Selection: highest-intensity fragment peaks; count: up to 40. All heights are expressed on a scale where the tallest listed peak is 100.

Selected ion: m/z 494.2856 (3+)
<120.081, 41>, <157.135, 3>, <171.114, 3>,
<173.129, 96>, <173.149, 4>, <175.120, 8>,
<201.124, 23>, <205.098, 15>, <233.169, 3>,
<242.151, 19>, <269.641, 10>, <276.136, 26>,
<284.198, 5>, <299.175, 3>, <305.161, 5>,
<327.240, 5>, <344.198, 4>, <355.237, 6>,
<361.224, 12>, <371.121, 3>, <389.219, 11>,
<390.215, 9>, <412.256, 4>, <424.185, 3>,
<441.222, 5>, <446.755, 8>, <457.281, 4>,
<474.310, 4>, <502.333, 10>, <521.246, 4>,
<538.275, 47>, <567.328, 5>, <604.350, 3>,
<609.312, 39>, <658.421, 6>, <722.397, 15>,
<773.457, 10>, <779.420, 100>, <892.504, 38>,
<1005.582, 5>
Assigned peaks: 175.120 = y1, 441.222 = y3, 538.275 = y4, 269.641 = y4 2+, 609.312 = y5, 305.161 = y5 2+, 722.397 = y6, 779.420 = y7, 390.215 = y7 2+, 892.504 = y8, 446.755 = y8 2+, 1005.582 = y9, 567.328 = y11 2+, 201.124 = b2, 521.246 = y4-NH3, 173.129 = a2, 171.114 = internal LG, 205.098 = internal FG, 242.151 = internal GAL, 276.136 = internal FGA, 284.198 = internal LLG, 355.237 = internal GALL, 389.219 = internal LFGA, 120.081 = imm(F)
Suggested sequence: SLFGALLGLAPHER - confident
Molecular formula: C68H109N19O18
Calculated monoisotopic mass: 1479.8198 Da
Mass error: +10.2 ppm
Matched intensity: 87%
Bond coverage: 10 of 13
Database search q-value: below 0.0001
From protein: Dihydropteroate synthase (folP, Q72CK4)
Species: Nitratidesulfovibrio vulgaris
Precursor neutral mass: 1479.835 Da

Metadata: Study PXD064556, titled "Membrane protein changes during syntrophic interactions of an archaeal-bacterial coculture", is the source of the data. Species in the dataset: Nitratidesulfovibrio vulgaris str. Hildenborough and Methanococcus maripaludis S2. Recorded for this sample: material: whole cells; medium: CCMA medium, anaerobic, 37 °C; time: stationary phase. Protease used: trypsin. Acquisition details: instrument Orbitrap Exploris 480, fragmentation HCD.